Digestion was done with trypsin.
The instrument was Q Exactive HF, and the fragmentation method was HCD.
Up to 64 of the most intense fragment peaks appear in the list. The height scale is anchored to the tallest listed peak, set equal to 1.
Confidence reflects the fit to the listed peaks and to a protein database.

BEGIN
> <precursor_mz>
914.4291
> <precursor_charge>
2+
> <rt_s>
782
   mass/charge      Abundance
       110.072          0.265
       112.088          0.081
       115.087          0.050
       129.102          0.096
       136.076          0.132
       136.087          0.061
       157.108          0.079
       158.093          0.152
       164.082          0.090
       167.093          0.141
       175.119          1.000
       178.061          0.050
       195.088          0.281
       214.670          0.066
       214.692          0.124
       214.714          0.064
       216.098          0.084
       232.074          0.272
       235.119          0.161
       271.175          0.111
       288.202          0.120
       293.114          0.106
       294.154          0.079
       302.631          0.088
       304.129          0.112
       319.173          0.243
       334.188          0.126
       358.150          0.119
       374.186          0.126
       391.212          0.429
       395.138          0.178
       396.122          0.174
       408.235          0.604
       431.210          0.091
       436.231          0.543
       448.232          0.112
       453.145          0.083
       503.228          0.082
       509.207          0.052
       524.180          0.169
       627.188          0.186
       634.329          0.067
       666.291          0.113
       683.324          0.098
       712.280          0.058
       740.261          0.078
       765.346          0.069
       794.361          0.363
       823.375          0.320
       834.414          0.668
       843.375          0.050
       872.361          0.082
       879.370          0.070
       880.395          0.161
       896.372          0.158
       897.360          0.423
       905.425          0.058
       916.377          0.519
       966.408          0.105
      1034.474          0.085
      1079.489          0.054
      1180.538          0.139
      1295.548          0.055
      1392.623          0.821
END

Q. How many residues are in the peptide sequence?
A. 17 residues long.

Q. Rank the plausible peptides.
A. AAVGHPDTLGDC(cam)PFSQR (confident, 99%)

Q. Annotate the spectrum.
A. 110.072 = immonium H | 112.088 = immonium R-NH3 | 115.087 = a2 | 157.108 = y1-H2O | 158.093 = y1-NH3 | 175.119 = y1 | 294.154 = VGH internal | 408.235 = a5 | 436.231 = b5 | 634.329 = y5 | 765.346 = y13(2+) | 794.361 = y6 | 843.375 = y15(2+) | 905.425 = p-H2O(2+) | 966.408 = y8 | 1034.474 = b11 | 1079.489 = y9 | 1180.538 = y10 | 1295.548 = y11 | 1392.623 = y12

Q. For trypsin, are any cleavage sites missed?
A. There are none.

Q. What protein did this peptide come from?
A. Dehydroascorbate reductase (LOC100823882, I1HMD7), residues 9 to 25.